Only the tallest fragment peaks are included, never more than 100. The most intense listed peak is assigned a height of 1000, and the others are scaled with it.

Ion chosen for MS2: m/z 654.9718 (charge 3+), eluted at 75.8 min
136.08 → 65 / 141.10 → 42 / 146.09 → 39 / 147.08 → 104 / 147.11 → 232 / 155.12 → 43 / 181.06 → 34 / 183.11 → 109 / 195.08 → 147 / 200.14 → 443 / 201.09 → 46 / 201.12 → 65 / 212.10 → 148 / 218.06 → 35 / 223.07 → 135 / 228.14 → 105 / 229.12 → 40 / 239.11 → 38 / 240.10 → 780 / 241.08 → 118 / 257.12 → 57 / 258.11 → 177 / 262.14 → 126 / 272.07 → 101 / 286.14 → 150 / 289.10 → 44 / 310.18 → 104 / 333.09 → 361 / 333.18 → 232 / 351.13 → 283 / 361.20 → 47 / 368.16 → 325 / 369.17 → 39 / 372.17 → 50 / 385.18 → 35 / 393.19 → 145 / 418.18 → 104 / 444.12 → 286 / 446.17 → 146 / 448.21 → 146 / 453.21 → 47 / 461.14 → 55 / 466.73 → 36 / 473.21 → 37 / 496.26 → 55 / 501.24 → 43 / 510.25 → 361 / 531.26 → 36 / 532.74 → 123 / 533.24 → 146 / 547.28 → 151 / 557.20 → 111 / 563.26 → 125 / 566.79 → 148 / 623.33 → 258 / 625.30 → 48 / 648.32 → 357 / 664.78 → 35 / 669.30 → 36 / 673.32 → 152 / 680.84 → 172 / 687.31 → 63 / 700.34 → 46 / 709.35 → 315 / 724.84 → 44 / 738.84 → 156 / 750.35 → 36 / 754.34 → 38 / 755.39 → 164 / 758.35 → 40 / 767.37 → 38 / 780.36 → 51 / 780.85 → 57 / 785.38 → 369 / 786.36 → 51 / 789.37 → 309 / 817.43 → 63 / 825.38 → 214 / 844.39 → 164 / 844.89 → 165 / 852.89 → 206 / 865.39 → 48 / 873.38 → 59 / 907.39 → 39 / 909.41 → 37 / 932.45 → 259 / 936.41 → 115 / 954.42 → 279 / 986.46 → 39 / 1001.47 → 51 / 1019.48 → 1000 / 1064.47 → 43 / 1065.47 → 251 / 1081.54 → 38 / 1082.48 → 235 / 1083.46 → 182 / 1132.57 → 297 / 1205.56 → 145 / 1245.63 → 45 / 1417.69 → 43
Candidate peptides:
1) EQQC[+57.0215]GDLISFHTVDADK (99%)
Modified residues: carbamidomethylation on C4 | Error: +7.5 ppm | Backbone bonds with an ion: 15 of 16 | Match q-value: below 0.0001 | Protein match: T-cell surface glycoprotein CD5 (Cd5, P13379) | Taxon: Mus musculus | Neutral mass: 1961.894 Da | Residues the ladder does not order: E1-Q2
Peaks accounted for:
* 147.11 = y1
* 183.11 = internal IS-H2O
* 201.12 = internal IS
* 218.06 = internal C[+57.0215]G
* 229.12 = internal DL
* 239.11 = internal HT
* 240.10 = b2-H2O
* 241.08 = b2-NH3
* 257.12 = internal QQ
* 258.11 = b2
* 262.14 = y2
* 286.14 = internal GDL
* 289.10 = internal QC[+57.0215]
* 333.09 = internal C[+57.0215]GD
* 333.18 = y3
* 368.16 = b3-H2O
* 372.17 = internal SFH
* 393.19 = y7^2
* 446.17 = internal C[+57.0215]GDL
* 448.21 = y4
* 453.21 = internal HTVD
* 461.14 = internal QC[+57.0215]GD
* 466.73 = y8^2
* 473.21 = internal SFHT
* 501.24 = y9-H2O^2
* 510.25 = y9^2
* 547.28 = y5
* 566.79 = y10^2
* 623.33 = y11^2
* 648.32 = y6
* 680.84 = y12^2
* 700.34 = y13-H2O^2
* 709.35 = y13^2
* 758.35 = b13^2
* 767.37 = y7-H2O
* 780.36 = y14-H2O^2
* 780.85 = y14-NH3^2
* 785.38 = y7
* 789.37 = y14^2
* 844.39 = y15-H2O^2
* 844.89 = y15-NH3^2
* 932.45 = y8
* 1001.47 = y9-H2O
* 1019.48 = y9
* 1132.57 = y10
* 1417.69 = y13
Probably co-isolated: NLQEAEEWYK/2 at m/z 655.31, with b2 228.14, y2 310.18, y3 496.26, y4 625.30, y5 754.34, y6 825.38, y7 954.42, y8 1082.48

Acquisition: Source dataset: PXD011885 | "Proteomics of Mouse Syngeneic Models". Sample organism: Mus musculus. Enzyme: trypsin. Precursors were fragmented using HCD; instrument: Q Exactive.